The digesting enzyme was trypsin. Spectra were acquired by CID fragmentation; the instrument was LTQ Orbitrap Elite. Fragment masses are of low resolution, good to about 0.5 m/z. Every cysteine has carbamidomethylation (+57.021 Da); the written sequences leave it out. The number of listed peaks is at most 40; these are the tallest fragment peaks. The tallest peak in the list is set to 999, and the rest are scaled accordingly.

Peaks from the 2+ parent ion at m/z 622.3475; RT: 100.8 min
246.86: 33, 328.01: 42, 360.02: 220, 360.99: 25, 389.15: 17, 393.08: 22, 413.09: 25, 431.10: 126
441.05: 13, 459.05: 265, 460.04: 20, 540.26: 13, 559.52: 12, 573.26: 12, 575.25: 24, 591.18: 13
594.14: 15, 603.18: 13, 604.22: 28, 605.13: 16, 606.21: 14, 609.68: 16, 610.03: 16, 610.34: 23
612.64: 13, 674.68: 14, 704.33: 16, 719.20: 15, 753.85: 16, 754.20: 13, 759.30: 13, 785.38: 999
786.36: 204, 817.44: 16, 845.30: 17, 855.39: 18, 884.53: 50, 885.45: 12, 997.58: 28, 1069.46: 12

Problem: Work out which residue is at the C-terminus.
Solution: It is arginine (R).

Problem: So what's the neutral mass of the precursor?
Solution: The value is 1242.680 Da, the product of (m/z − 1.00728) and 2.

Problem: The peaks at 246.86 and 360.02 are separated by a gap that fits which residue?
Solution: The distance between the peaks is 113.16, which fits the residue mass of leucine or isoleucine (L/I), 113.08.

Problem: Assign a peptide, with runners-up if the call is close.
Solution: MDLVPLWTLR (99%)

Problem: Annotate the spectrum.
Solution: 246.86 -> b(2), 360.02 -> b(3), 360.99 -> b(3) iso1, 393.08 -> y(6)²⁺, 431.10 -> a(4), 459.05 -> b(4), 460.04 -> b(4) iso1, 575.25 -> y(4), 785.38 -> y(6), 786.36 -> y(6) iso1, 855.39 -> b(7), 884.53 -> y(7), 885.45 -> y(7) iso1, 997.58 -> y(8)

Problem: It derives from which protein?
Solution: DUF4424 domain-containing protein (A4U53_29590, A0A179BH90, Rhizobium leguminosarum), residues 176 to 185; number of other genes with the same peptide: 1.

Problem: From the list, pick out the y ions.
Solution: y4, y6, y7 and y8.

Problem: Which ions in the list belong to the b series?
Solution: b2, b3, b4 and b7.

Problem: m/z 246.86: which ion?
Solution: m/z 246.86 = b(2); the first 2 residues (MD), charge 1+.